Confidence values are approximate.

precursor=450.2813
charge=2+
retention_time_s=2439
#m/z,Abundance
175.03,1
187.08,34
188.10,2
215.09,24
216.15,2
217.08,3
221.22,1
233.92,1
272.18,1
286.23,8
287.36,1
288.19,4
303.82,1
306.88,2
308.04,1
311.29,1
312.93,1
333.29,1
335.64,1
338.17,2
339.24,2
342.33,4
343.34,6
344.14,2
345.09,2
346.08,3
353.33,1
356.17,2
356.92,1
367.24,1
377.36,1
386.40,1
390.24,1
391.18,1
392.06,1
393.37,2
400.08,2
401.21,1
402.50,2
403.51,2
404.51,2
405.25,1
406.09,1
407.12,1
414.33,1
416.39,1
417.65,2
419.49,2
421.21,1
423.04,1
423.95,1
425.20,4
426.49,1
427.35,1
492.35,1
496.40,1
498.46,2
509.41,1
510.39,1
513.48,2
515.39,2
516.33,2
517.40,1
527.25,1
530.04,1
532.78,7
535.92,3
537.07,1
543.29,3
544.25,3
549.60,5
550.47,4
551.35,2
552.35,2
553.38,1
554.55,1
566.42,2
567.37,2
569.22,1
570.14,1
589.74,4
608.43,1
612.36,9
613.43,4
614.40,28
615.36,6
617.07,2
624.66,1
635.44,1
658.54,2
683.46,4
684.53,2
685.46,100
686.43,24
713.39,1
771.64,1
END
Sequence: LTKTIQVP
Posterior probability: 35%
Could also be: TIAPALVSK (30%)
Neutral mass: 898.548 Da
Peak labels for the leading candidate: 187.08 -> a(2), 215.09 -> y(2) or b(2), 685.46 -> y(6), 686.43 -> y(6) M+1

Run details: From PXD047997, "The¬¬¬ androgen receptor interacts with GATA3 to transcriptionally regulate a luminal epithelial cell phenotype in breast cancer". The sample material stems from Homo sapiens. The sample: material: breast cancer cell line chromatin; extract: chromatin immunoprecipitation (RIME). Protease: trypsin. MS instrument: LTQ Orbitrap Velos | fragmentation: CID. Fragment masses are of low resolution, good to about 0.5 m/z.